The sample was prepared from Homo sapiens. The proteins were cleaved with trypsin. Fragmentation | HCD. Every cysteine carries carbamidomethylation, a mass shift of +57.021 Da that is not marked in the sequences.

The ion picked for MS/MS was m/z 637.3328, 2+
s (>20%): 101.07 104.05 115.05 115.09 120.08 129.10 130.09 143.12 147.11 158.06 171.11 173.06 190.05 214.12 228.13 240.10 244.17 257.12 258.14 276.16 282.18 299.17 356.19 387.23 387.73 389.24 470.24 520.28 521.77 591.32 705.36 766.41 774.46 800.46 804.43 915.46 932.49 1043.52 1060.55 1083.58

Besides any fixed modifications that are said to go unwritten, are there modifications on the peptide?
Yes. Modification list: carbamylation on the N-terminus.

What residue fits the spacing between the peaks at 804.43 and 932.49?
Peak-to-peak difference 128.06; matches glutamine (Q), residue mass 128.06.

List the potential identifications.
* (carb)-AVQQVNAMIEK | 0.99

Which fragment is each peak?
101.07,Q immonium
104.05,M immonium
115.05,b1
129.10,y1-H2O
130.09,y1-NH3
147.11,y1
214.12,b2
228.13,internal VQ
257.12,internal QQ
258.14,y2-H2O
276.16,y2
356.19,internal VQQ
389.24,y3
470.24,b4
520.28,y4
521.77,y9-H2O++
591.32,y5
705.36,y6
804.43,y7
915.46,y8-NH3
932.49,y8
1043.52,y9-NH3
1060.55,y9